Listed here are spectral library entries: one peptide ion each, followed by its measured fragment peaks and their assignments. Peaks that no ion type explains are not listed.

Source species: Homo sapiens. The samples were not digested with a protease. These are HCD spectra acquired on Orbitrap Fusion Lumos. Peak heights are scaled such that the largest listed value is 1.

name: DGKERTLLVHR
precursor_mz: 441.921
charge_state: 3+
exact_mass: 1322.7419
peaks:
  110.071: 0.128  # imm. H
  145.061: 0.069  # a2
  156.593: 0.059  # y2^2
  158.093: 0.035  # y1-17
  173.056: 0.046  # b2
  175.119: 0.452  # y1
  186.124: 0.069  # internal GK
  206.127: 0.091  # y3^2
  262.669: 0.062  # y4^2
  283.141: 0.037  # b3-18
  293.650: 0.041  # b5^2
  295.151: 0.058  # y2-17
  312.178: 0.369  # y2
  344.175: 0.035  # b6^2
  384.572: 0.107  # y9^3
  391.711: 0.038  # b7-18^2
  394.219: 0.034  # y3-17
  400.717: 0.098  # b7^2
  403.579: 0.600  # y10^3
  411.246: 0.700  # y3
  435.918: 0.179  # prec-18^3
  436.249: 0.235  # prec-17^3
  447.785: 0.178  # y7^2
  457.259: 0.056  # b8^2
  500.283: 0.042  # internal ERTL
  503.303: 0.089  # y8-18^2
  512.307: 1.000  # y8^2
  524.331: 0.563  # y4
  567.842: 0.049  # y9-17^2
  575.322: 0.043  # b10^2
  576.355: 0.357  # y9^2
  596.354: 0.039  # y10-17^2
  604.865: 0.314  # y10^2
  637.414: 0.081  # y5
  687.343: 0.042  # b6
  738.461: 0.074  # y6
  772.432: 0.049  # a7
  782.420: 0.036  # b7-18
  783.404: 0.039  # b7-17
  800.426: 0.109  # b7
  913.510: 0.101  # b8
  984.582: 0.037  # a9
  1012.579: 0.077  # b9
Assignment confidence: confident

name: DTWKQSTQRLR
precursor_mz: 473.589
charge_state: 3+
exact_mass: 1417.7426
peaks:
  159.092: 0.341  # imm. W
  175.119: 0.069  # y1
  189.087: 0.185  # a2
  217.082: 0.054  # b2
  315.182: 0.022  # internal WK
  380.725: 0.122  # y6^2
  385.150: 0.025  # b3-18
  401.563: 0.173  # y9^3
  435.246: 0.211  # y10^3
  436.241: 0.066  # y7-17^2
  444.754: 0.505  # y7^2
  467.585: 0.220  # prec-18^3
  467.917: 0.253  # prec-17^3
  499.797: 0.025  # y8-18^2
  500.289: 0.090  # y8-17^2
  508.802: 1.000  # y8^2
  555.337: 0.024  # y4-17
  593.329: 0.084  # y9-17^2
  601.842: 0.798  # y9^2
  652.366: 0.031  # y10^2
  743.416: 0.030  # y6-17
  871.471: 0.054  # y7-17
Assignment confidence: confident

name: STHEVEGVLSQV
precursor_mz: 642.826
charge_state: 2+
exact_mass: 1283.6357
peaks:
  110.071: 0.102  # imm. H
  171.076: 0.105  # b2-18
  173.129: 0.076  # internal LS-28
  183.113: 0.139  # internal LS-18
  185.165: 0.102  # internal VL-28
  187.072: 0.072  # internal EG
  201.123: 0.158  # internal LS
  213.159: 0.058  # internal VL
  216.098: 0.340  # internal SQ
  228.134: 0.253  # y2-18
  229.118: 0.247  # y2-17
  246.145: 0.169  # y2
  316.150: 0.229  # y3-17
  326.146: 0.086  # b3
  333.177: 0.101  # y3
  420.199: 0.056  # b8^2
  455.187: 0.280  # b4
  476.741: 0.062  # b9^2
  554.255: 0.187  # b5
  683.298: 0.207  # b6
  722.308: 0.056  # b7-18
  740.321: 0.431  # b7
  811.394: 0.200  # a8
  821.380: 0.115  # b8-18
  839.389: 1.000  # b8
  952.472: 0.333  # b9
  1021.494: 0.117  # b10-18
  1039.507: 0.107  # b10
Assignment confidence: confident